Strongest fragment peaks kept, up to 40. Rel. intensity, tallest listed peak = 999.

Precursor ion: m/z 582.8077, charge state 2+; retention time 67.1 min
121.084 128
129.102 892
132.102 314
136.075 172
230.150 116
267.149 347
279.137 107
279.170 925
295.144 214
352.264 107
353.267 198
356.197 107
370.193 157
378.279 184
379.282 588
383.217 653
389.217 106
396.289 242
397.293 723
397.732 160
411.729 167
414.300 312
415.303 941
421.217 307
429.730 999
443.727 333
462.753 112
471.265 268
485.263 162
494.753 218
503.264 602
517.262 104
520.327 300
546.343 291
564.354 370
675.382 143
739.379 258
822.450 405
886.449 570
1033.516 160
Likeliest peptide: KTKSM[+15.9949]FFFL (confidence 98%)
Mods: oxidation on M5
Calculated mass: 1163.6049 Da
Error: -3.5 ppm
Bonds covered: 4 of 8
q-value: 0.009
Protein match: Splicing factor 3B subunit 3 (SF3B3, Q15393)
Position in protein: 294-302
Protein's organism: Homo sapiens
Precursor neutral mass: 1163.601 Da
Matched peaks:
- y1, 132.102
- b2, 230.150
- y2, 279.170
- b6++, 370.193
- b7++, 443.727
- b8++, 517.262
- b6-CH4SO, 675.382
- b6, 739.379
- b7-CH4SO, 822.450
- b7, 886.449
- b8, 1033.516

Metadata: This sample is of Homo sapiens origin. The study tests how the acetonitrile concentration used to elute MHC class I ligands from C18 cartridges changes which ligands are recovered, including modified peptides and allele-specific ligands. Immunoprecipitated MHC eluates from one cell line lysate were split and eluted with 5%, 20%, 35%, 50% acetonitrile or a sequential mix. The data also support a new MHC class I ligand prediction algorithm. Recorded for this sample: strain: LP-1; material: cell line MHC class I immunopeptides; extract: 35% acetonitrile C18 elution. Peptides analyzed as is, no protease digest. Tandem mass spectra were obtained on Q Exactive by means of HCD fragmentation.